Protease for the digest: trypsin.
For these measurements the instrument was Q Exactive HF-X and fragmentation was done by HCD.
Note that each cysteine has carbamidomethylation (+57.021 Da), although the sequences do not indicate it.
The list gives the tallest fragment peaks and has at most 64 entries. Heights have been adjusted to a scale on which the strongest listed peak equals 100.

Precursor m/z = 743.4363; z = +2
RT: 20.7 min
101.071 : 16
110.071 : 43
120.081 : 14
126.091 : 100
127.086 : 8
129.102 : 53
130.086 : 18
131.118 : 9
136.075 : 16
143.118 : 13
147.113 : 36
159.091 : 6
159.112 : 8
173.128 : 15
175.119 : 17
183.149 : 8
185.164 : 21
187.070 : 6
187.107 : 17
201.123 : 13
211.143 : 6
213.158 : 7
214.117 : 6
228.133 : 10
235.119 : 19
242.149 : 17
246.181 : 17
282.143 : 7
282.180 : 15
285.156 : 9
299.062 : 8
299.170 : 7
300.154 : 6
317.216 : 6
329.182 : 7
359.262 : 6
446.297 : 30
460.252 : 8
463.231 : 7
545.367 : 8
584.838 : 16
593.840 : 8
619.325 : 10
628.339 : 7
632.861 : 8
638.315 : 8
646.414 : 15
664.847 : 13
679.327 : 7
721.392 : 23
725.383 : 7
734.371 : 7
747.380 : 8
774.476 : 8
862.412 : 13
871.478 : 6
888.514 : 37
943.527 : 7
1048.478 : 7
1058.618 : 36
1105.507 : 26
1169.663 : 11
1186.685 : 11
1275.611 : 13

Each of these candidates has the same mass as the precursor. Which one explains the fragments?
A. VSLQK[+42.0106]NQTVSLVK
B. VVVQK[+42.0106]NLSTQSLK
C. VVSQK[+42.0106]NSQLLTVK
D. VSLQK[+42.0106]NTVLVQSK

A; VSLQK[+42.0106]NQTVSLVK.

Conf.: 99%
Ions assigned: immonium Q (101.071), immonium K(ac)-NH3 (126.091), y(1)-H2O (129.102), y(1)-NH3 (130.086), immonium K(ac) (143.118), y(1) (147.113), a(2) (159.112), b(2) (187.107), y(2) (246.181), b(3)-H2O (282.180), internal-SLQ (329.182), y(3) (359.262), y(4) (446.297), y(5) (545.367), y(10)-H2O^2 (584.838), y(10)^2 (593.840), y(6) (646.414), y(7) (774.476), y(8)-NH3 (871.478), y(8) (888.514), y(9) (1058.618), y(10)-NH3 (1169.663), y(10) (1186.685)